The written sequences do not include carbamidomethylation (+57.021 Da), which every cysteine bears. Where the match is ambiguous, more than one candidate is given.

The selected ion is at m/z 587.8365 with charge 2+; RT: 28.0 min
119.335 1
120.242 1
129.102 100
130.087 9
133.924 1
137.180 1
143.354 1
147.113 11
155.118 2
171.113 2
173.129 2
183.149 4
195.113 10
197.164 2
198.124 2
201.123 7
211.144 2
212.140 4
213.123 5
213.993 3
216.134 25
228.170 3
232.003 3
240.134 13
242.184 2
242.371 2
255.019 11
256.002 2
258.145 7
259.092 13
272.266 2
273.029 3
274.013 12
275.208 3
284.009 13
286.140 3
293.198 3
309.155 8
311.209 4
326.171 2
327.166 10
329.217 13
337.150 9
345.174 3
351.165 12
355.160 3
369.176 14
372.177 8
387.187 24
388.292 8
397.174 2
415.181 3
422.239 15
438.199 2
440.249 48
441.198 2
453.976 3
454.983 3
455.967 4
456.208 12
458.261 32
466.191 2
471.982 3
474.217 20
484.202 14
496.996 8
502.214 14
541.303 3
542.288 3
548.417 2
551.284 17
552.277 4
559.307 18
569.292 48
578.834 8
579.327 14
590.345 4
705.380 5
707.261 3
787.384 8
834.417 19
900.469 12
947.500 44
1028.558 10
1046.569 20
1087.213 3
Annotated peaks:
y1 +K: 147.11
y2 +K: 275.21
y3 +L: 388.29
y5 +SD: 590.35
y6 +D: 705.38
y7 +E: 834.42
y8 +L: 947.50
y9 +V: 1046.57
b2 +KV: 228.17
b7: 787.38
b8 +L: 900.47
b9 +K: 1028.56
y1-H2O: 129.10
y1-NH3: 130.09
b2-NH3: 211.14
parent-H2O++: 578.83
parent-NH3++: 579.33
Match: KVLEDSDLKK [very high]
Mods: none; Monoisotopic mass: 1173.6605 Da; Mass error: -1.7 ppm; Share of listed intensity explained: 33%; Taxon: Homo sapiens; Precursor neutral mass: 1173.658 Da

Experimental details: The sample derives from Homo sapiens. Fragmentation = HCD.